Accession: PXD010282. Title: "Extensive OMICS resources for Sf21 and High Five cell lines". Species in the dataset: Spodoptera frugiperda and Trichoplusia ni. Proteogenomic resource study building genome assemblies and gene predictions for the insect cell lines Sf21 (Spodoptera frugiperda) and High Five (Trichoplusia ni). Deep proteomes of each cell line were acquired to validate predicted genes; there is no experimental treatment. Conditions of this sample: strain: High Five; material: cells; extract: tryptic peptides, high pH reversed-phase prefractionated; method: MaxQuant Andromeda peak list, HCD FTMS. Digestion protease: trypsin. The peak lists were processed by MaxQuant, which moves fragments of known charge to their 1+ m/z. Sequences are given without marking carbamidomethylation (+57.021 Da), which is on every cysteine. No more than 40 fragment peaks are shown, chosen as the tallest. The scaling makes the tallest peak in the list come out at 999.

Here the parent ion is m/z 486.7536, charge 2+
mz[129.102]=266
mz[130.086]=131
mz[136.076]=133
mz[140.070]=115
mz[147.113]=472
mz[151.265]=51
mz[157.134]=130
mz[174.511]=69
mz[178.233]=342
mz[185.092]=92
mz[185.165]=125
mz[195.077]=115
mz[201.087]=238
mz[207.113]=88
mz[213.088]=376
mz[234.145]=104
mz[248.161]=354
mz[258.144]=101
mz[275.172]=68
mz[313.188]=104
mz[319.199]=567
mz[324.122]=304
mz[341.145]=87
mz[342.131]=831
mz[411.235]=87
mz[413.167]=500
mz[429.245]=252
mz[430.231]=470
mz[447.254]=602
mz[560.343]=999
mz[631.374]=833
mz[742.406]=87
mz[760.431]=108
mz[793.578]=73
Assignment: (pyro)-QTEALQATK, 99%
Elemental formula: C41H69N11O16 | Calculated monoisotopic mass: 971.4924 Da | Explained intensity: 83% | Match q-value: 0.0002 | Order not shown by the fragments: Q1-T2
Fragment ions:
129.10: y1-H2O
130.09: y1-NH3
147.11: y1
185.09: a2
195.08: b2-H2O
201.09: int. EA
213.09: b2
248.16: y2
313.19: int. ALQ
319.20: y3
324.12: b3-H2O
342.13: b3
413.17: b4
429.25: y4-H2O
430.23: y4-NH3
447.25: y4
560.34: y5
631.37: y6
742.41: y7-H2O
760.43: y7